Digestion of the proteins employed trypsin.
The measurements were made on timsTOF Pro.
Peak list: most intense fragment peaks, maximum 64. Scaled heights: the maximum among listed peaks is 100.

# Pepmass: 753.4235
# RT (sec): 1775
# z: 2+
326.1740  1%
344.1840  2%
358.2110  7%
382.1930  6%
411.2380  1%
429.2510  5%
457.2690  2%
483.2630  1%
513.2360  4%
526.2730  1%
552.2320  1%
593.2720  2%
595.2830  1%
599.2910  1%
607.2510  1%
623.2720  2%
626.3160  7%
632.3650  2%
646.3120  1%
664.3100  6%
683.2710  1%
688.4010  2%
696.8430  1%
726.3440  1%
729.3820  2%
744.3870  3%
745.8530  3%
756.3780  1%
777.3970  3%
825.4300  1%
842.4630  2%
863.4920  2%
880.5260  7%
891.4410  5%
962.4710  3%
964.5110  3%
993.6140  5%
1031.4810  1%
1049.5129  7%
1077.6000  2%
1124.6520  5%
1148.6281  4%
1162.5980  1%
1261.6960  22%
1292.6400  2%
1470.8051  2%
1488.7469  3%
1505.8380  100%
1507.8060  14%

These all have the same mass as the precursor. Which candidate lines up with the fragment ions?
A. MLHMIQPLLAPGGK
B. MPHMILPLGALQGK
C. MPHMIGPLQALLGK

Answer A: MLHMIQPLLAPGGK.

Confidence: 99%
Fragment assignments: 358.2110 y4; 382.1930 b3; 429.2510 y5; 513.2360 b4; 626.3160 b5; 863.4920 y9-NH3; 880.5260 y9; 964.5110 b8; 993.6140 y10; 1077.6000 b9; 1124.6520 y11; 1148.6281 b10; 1261.6960 y12; 1505.8380 parent